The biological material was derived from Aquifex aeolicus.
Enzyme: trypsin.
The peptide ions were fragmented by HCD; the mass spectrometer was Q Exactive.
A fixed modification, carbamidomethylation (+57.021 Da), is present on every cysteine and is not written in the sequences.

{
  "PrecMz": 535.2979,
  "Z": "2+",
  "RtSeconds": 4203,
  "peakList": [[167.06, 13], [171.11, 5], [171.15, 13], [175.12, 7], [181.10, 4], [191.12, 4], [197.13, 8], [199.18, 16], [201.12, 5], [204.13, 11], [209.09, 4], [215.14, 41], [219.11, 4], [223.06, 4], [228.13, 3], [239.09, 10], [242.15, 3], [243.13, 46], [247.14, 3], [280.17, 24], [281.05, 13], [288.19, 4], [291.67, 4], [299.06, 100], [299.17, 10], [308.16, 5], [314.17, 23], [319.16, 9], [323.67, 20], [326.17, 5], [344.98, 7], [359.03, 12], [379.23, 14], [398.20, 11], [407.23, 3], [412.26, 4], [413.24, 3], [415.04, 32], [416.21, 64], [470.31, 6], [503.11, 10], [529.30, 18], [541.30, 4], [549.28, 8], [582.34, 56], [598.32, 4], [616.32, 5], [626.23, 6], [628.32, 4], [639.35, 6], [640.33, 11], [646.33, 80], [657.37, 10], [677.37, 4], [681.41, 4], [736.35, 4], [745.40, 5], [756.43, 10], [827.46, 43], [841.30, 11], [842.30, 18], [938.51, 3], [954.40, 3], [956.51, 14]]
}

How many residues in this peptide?
Peptide length = 10 residues.

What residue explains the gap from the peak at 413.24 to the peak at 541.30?
Gap 128.06: glutamine (Q), residue mass 128.06.

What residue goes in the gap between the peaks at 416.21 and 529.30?
The interval measures 113.09 and matches leucine or isoleucine (L/I), residue mass 113.08.

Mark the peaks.
mz,ion
204.13,y2 +GK
319.16,y3 +N(+0.98)
416.21,y4 +P
529.30,y5 +L
756.43,y7 +VQ
827.46,y8 +A
956.51,y9 +E
243.13,b2 +IE
314.17,b3 +A
413.24,b4 +V
541.30,b5 +Q
398.20,y4-H2O
640.33,y6-NH3
215.14,a2
299.17,int(AVQ)
326.17,int(LPN(+0.98))
412.26,int(AVQL)

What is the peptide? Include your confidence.
IEAVQLPN(+0.98)GK (confidence 99%)

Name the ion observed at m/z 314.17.
For m/z 314.17, the assignment is b3: the first 3 residues (IEA), charge 1+.

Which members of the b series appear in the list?
b2, b3, b4 and b5.

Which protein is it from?
NADH-quinone oxidoreductase subunit I (nuoI, O67337), residues 105 to 114.

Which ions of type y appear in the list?
y2, y3, y4, y5, y7, y8 and y9.